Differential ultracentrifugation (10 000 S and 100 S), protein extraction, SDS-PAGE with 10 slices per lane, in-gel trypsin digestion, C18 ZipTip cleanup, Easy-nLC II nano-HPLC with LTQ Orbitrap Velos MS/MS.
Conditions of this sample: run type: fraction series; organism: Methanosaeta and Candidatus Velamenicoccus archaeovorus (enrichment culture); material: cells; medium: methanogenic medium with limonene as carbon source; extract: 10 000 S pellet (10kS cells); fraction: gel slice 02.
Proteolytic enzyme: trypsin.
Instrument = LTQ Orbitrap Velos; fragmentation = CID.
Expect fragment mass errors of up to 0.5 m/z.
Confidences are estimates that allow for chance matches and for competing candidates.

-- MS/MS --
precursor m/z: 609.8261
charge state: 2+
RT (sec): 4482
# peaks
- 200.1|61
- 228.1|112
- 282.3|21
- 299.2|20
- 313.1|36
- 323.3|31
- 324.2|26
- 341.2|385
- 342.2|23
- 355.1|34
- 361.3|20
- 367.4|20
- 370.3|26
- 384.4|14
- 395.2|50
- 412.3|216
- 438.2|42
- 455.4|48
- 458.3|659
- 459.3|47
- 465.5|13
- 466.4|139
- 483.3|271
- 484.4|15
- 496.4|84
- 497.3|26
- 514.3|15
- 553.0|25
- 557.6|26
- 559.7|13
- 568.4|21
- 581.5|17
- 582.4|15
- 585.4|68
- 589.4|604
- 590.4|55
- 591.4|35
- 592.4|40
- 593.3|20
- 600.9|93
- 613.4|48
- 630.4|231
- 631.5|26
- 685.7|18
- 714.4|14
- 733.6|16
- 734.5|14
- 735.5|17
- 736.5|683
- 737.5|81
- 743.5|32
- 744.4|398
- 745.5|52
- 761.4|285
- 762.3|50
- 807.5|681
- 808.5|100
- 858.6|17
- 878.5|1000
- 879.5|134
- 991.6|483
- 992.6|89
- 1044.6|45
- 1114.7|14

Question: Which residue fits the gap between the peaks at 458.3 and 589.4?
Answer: The two peaks differ by 131.1; this matches methionine (M), residue mass 131.0.

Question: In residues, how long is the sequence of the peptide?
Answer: The peptide is 10 residues long.

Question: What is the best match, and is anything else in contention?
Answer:
* NLLAAFMPWR, probability 99%

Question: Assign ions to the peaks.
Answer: a_2 200.1 | b_2 228.1 | b_3-H2O 323.3 | b_3 341.2 | y_2 361.3 | b_4-NH3 395.2 | b_4 412.3 | a_5 455.4 | y_3 458.3 | y_3 isotope 459.3 | b_5-NH3 466.4 | b_5 483.3 | b_5 isotope 484.4 | y_8++ 496.4 | y_9++ 553.0 | y_4 589.4 | y_4 isotope 590.4 | p-H2O++ 600.9 | b_6-NH3 613.4 | b_6 630.4 | b_6 isotope 631.5 | y_5 736.5 | y_5 isotope 737.5 | b_7-H2O 743.5 | b_7-NH3 744.4 | b_7-NH3 isotope 745.5 | b_7 761.4 | b_7 isotope 762.3 | y_6 807.5 | y_6 isotope 808.5 | y_7 878.5 | y_7 isotope 879.5 | y_8 991.6 | y_8 isotope 992.6 | b_9 1044.6

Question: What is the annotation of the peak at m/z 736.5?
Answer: m/z 736.5 corresponds to y_5, i.e. the last 5 residues (FMPWR), charge 1+.